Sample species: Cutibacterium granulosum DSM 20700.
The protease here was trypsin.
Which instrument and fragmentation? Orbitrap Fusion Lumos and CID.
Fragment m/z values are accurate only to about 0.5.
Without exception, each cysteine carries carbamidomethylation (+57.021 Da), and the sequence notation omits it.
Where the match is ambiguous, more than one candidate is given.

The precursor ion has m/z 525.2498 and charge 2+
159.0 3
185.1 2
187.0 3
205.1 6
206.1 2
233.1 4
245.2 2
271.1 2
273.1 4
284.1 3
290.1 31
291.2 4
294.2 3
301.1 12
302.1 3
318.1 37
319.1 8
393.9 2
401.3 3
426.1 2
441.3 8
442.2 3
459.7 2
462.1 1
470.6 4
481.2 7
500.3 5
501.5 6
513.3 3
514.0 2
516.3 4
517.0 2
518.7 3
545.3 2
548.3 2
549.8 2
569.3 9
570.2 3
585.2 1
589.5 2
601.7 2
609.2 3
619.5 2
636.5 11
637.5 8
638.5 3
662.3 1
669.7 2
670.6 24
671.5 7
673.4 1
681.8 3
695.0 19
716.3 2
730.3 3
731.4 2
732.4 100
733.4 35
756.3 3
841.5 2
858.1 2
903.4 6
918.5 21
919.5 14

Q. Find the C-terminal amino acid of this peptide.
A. K = lysine.

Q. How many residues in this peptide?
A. Peptide length = 7 residues.

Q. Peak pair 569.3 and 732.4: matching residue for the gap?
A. Spacing 163.1 -> tyrosine (Y), residue mass 163.1.

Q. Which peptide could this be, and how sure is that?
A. MWYQFFK (prob. 99%)

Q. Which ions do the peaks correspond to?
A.
| m/z | ion |
|---|---|
| 732.4 | y5 |
| 318.1 | b2 |
| 733.4 | y5 13C |
| 290.1 | a2 |
| 918.5 | y6 |
| 919.5 | y6 13C |
| 301.1 | b2-NH3 |
| 569.3 | y4 |
| 441.3 | y3 |
| 481.2 | b3 |
| 903.4 | b6 |
| 516.3 | precursor-H2O^2 |
| 570.2 | y4 13C |
| 294.2 | y2 |
| 756.3 | b5 |
| 609.2 | b4 |
| 442.2 | y3 13C |
| 459.7 | y6^2 |

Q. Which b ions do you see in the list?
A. b2, b3, b4, b5 and b6.

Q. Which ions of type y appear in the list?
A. y2, y3, y4, y5 and y6.